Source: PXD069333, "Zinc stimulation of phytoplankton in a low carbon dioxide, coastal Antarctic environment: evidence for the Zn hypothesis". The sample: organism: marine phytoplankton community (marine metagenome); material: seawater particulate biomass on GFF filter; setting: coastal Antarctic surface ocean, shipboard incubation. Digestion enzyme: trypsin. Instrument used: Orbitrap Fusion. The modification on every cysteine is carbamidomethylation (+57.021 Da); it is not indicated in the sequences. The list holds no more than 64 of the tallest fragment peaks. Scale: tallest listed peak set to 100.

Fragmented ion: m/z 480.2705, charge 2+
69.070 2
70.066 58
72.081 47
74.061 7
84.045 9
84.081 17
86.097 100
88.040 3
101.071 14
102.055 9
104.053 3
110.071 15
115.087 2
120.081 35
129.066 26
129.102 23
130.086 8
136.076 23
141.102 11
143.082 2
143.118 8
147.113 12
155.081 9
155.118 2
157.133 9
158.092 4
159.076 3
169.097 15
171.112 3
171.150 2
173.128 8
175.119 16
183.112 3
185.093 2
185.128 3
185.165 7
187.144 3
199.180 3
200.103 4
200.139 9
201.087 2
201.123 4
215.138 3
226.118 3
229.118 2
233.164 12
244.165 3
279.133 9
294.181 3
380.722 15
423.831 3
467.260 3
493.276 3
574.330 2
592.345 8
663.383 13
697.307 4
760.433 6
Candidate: AGAPLGAAGFK (almost certain, 98%)
Theoretical neutral mass: 958.5236 Da
Explained intensity: 60%
Cleavages seen: 6 of 10
Measured neutral mass: 958.526 Da
Ion assignments:
70.066,immonium P
84.081,immonium K-NH3
86.097,immonium L/I
101.071,a2+
115.087,int AA-CO
120.081,immonium F
129.066,b2+
129.102,y1-H2O+
130.086,y1-NH3+
141.102,int AP-CO
143.082,int AA
143.118,int LG-CO
147.113,y1+
169.097,int AP
171.112,int LG
200.103,b3+
226.118,int GAP
294.181,y2+
380.722,y8++
467.260,b6+
493.276,y5+
663.383,y7+
760.433,y8+